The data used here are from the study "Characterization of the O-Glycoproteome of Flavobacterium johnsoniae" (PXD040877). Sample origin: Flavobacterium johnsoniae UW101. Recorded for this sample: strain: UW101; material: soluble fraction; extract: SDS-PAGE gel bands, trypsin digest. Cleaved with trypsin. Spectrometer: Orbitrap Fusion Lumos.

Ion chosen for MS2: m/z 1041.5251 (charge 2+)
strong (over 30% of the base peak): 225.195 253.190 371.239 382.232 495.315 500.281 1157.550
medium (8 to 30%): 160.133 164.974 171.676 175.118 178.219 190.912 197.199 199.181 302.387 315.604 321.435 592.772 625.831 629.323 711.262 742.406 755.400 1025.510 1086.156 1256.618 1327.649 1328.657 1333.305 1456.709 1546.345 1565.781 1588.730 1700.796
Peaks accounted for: {"175.118": "y_1", "371.239": "y_3", "500.281": "y_4", "629.323": "y_5", "742.406": "y_6", "1157.550": "y_9", "1256.618": "y_10", "1327.649": "y_11", "1456.709": "y_12", "253.190": "b_2", "382.232": "b_3", "495.315": "b_4", "755.400": "b_6", "225.195": "a_2", "1328.657": "y_11 13C"}
Proposed sequence: (+26)-IIELMEAVDNWIEEPVR [very likely, 85%]
Theoretical neutral mass: 2081.0503 Da
Mass error: -7.0 ppm
Bond coverage: 12 of 16
Organism: Flavobacterium johnsoniae
Measured neutral mass: 2081.036 Da